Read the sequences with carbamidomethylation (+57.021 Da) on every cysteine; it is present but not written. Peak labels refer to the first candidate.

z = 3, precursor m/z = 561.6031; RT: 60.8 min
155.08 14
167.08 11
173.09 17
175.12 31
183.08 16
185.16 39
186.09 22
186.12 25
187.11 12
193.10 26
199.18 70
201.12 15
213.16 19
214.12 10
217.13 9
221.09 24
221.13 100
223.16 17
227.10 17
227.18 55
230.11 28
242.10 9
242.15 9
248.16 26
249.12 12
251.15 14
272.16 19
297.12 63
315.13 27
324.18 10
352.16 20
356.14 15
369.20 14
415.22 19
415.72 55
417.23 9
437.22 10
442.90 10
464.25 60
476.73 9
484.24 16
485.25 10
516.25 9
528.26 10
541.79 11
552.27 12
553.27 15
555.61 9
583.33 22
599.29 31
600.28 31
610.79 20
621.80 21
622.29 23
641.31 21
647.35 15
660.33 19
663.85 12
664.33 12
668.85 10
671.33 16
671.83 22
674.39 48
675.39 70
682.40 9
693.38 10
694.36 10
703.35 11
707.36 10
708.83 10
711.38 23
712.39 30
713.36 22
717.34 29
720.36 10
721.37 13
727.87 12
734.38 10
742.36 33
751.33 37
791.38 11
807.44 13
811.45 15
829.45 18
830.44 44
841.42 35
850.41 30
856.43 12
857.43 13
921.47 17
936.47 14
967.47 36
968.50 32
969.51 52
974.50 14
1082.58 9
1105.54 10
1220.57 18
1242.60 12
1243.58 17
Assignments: 682.40 is y(5), 811.45 is y(6) +E, 974.50 is y(7) +Y, 1105.54 is y(8) +M, 553.27 is y(8) 2+, 1220.57 is y(9) +D, 610.79 is y(9) 2+, 660.33 is y(10) 2+ +V, 717.34 is y(11) 2+ +N, 249.12 is b(2) +TF, 708.83 is y(11)-NH3 2+, 221.13 is a(2), 555.61 is precursor-NH3 3+
Peptide matches:
* TFNVDMYEEIHRK via the M+1 peak [85%]
PTMs: none
Monoisotopic mass: 1680.7930 Da
Backbone bonds with an ion: 7 of 12

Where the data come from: The sample analysed here came from Cricetulus griseus. The sample: strain: CHO-K1 (monoclonal antibody producing); material: cells; medium: SFM-II; treatment: 37 °C (no shift). Protease for the digest: trypsin. Mass spectrometer Orbitrap Eclipse, fragmentation HCD.